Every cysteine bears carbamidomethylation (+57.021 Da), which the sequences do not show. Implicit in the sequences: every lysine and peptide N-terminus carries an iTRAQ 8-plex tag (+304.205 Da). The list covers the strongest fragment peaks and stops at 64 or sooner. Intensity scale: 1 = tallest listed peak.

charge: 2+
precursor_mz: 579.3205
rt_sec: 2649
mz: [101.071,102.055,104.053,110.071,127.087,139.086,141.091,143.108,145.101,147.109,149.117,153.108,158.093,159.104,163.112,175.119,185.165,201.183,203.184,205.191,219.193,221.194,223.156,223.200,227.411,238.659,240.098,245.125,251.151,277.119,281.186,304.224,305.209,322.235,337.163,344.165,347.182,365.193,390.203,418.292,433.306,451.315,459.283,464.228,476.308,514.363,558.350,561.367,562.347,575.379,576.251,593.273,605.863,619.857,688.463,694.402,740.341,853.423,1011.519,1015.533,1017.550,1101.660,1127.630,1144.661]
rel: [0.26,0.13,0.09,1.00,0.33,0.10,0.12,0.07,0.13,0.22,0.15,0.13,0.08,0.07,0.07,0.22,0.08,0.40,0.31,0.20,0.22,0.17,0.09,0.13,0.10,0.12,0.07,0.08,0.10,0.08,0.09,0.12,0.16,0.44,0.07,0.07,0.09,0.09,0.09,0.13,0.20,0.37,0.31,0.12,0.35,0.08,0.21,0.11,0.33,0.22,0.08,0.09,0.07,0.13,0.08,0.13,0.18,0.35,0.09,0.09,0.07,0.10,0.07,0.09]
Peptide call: LFEMASR [probable, 90%]
Theoretical neutral mass: 1156.6217 Da
Precursor error: +4.1 ppm
Explained intensity: 13%
Bonds covered: 4 of 6
Protein match: Ribosomal RNA processing 1 (RRP1, A0A452FGB8)
Residues whose order the peaks leave open: M4-S6
Assignments:
m/z 102.06: immonium E
m/z 104.05: immonium M
m/z 158.09: y1-NH3
m/z 175.12: y1
m/z 245.13: y2-NH3
m/z 418.29: b1
m/z 464.23: y4
m/z 576.25: y5-NH3
m/z 593.27: y5
m/z 694.40: b3
m/z 740.34: y6

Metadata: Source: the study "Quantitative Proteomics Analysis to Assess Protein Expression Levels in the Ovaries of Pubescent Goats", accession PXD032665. Taxon: Capra hircus. For digestion, trypsin was used. Instrument for these spectra: Q Exactive HF.